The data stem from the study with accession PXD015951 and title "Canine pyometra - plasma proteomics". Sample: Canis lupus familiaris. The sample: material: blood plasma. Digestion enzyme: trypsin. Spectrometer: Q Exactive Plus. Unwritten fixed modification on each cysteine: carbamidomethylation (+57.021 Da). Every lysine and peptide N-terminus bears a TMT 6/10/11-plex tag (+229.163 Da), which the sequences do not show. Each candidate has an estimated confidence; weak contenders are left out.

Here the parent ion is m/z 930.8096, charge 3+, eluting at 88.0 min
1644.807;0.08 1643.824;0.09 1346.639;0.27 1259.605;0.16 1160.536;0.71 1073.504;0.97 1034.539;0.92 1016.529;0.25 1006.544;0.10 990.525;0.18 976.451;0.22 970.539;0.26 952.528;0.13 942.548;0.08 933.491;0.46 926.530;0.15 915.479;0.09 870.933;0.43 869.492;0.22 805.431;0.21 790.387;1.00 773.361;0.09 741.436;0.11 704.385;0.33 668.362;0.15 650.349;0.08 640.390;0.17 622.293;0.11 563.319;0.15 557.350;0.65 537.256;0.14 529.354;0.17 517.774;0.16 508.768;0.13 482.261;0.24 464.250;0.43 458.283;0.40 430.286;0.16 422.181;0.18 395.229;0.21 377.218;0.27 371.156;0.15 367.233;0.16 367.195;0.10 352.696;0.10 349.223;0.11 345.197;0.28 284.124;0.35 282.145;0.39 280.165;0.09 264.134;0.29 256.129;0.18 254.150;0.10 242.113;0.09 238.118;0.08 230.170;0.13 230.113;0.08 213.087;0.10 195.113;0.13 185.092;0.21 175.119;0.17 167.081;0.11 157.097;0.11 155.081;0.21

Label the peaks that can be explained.
- 175.119: y1
- 422.181: y3
- 622.293: y5
- 790.387: y7
- 976.451: y9
- 1073.504: y10
- 537.256: y10^2
- 1160.536: y11
- 1259.605: y12
- 1346.639: y13
- 345.197: b1
- 458.283: b2
- 557.350: b3
- 704.385: b4
- 805.431: b5
- 933.491: b6
- 1034.539: b7
- 773.361: y7-NH3
- 640.390: b4-CH4SO
- 741.436: b5-CH4SO
- 869.492: b6-CH4SO
- 915.479: b6-H2O
- 970.539: b7-CH4SO
- 1016.529: b7-H2O
- 430.286: a2
- 529.354: a3
- 1006.544: a7
- 155.081: internal PG
- 157.097: internal SP-CO
- 167.081: internal SP-H2O
- 185.092: internal SP
- 230.113: internal TQ
- 238.118: internal PAS-H2O
- 242.113: internal SPG
- 256.129: internal PAS
- 284.124: internal PGE
- 371.156: internal SPGE
- 230.170: cleaved tag

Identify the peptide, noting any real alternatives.
DIVM[Oxidation]TQTPLSLSVSPGEPASISCR
Assignment confidence: confident, 99%

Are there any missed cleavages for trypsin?
Missed sites: 0.

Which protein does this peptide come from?
Ig kappa chain V region GOM (P01618), residues 1 to 24.

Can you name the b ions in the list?
b1, b2, b3, b4, b5, b6 and b7.